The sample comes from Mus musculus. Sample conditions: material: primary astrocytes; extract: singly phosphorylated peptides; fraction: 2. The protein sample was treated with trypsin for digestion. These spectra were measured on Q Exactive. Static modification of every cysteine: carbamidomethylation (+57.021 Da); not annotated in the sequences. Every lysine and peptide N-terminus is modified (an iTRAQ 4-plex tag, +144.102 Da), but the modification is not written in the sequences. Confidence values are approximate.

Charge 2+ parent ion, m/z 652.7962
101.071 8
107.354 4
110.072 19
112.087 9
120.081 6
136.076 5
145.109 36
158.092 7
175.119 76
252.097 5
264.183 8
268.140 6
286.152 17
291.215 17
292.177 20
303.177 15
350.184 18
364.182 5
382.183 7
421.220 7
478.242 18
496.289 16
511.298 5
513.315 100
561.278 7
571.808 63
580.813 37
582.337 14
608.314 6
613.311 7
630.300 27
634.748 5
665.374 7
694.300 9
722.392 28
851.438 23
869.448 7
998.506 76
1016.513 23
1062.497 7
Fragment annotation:
175.119,y1 +R
303.177,y2 +Q
513.315,y4 +PL
292.177,b1 +F
421.220,b2 +E
478.242,b3 +G
158.092,y1-NH3
286.152,y2-NH3
496.289,y4-NH3
582.337,y5-H3PO4
561.278,b4-CH4SO
694.300,b5-H3PO4
264.183,a1
101.071,imm Q
112.087,imm R-NH3
120.081,imm F
145.109,cleaved tag
Candidates, best first:
* FEGM(+15.99)S(+79.97)PLQR: 99%
PTMs: oxidation on M4 and phosphorylation on S5; Calculated monoisotopic mass: 1303.5754 Da; Explained intensity: 48%; Cleavages seen: 6 of 8; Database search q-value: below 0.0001; Source protein: BolA-like protein 1 (Bola1, Q9D8S9); Protein positions: 77-85; Organism: Mus musculus; Order not shown by the fragments: M4-S5, P6-L7